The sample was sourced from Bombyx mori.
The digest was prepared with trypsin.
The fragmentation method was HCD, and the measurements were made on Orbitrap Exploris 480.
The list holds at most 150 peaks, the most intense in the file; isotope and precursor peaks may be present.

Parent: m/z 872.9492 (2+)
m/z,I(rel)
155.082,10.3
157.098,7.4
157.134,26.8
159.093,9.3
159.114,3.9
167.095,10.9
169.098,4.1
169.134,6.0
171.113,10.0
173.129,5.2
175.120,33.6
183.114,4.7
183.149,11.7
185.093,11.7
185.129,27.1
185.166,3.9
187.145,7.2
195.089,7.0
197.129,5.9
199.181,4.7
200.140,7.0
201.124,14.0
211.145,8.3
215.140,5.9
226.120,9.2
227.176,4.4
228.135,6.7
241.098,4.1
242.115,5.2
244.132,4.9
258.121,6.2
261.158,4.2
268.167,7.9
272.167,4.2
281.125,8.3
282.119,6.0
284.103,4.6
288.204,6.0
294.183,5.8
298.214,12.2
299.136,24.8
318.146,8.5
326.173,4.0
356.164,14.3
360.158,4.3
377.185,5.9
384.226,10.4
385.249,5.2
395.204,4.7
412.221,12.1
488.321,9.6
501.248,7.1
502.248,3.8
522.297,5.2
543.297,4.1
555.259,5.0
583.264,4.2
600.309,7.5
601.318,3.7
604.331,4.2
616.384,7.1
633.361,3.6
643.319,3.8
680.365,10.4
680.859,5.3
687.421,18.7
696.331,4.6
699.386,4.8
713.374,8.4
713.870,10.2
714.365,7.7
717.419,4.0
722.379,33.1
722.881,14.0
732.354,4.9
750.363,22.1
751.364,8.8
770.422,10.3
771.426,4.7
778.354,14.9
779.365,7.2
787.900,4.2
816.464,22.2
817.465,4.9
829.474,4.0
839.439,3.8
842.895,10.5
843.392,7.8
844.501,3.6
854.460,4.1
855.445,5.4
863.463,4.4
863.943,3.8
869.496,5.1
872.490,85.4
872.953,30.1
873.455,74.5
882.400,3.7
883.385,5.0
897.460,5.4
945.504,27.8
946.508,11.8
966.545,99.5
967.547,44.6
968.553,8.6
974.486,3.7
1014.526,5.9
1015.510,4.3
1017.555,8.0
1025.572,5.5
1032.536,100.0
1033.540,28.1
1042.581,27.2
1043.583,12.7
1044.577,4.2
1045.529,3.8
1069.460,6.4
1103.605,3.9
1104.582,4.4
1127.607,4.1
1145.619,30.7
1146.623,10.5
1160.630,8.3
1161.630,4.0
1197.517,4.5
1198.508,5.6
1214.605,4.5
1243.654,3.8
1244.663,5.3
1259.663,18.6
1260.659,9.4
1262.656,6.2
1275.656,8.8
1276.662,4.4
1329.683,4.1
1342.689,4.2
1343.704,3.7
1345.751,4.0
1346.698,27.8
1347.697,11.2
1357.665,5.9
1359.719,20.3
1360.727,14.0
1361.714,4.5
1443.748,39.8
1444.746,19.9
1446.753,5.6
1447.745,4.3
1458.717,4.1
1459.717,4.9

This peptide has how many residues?
Residue count: 16.

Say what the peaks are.
171.113 [b_2+], 175.120 [y_1+], 281.125 [internal PSN-H2O], 288.204 [y_2+], 299.136 [internal PSN], 412.221 [internal PSNL], 488.321 [y_4+], 616.384 [y_5+], 687.421 [y_6+], 713.374 [b_7+], 713.870 [y_13-NH3++], 722.379 [y_13++], 722.881 [y_13++ M+1], 787.900 [y_14++], 816.464 [y_7+], 817.465 [y_7+ M+1], 863.943 [p-H2O++], 872.953 [p++], 945.504 [y_8+], 946.508 [y_8+ M+1], 1014.526 [y_9-H2O+], 1015.510 [y_9-NH3+], 1032.536 [y_9+], 1033.540 [y_9+ M+1], 1127.607 [y_10-H2O+], 1145.619 [y_10+], 1146.623 [y_10+ M+1], 1259.663 [y_11+], 1260.659 [y_11+ M+1], 1346.698 [y_12+], 1347.697 [y_12+ M+1], 1443.748 [y_13+], 1444.746 [y_13+ M+1]

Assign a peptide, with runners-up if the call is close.
LGMPSNLSEEAQSLLR
ID confidence: 99%
Not ruled out: -

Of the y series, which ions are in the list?
y1, y2, y4, y5, y6, y7, y8, y9, y10, y11, y12, y13 and y14.

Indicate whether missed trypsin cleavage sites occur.
No missed cleavages.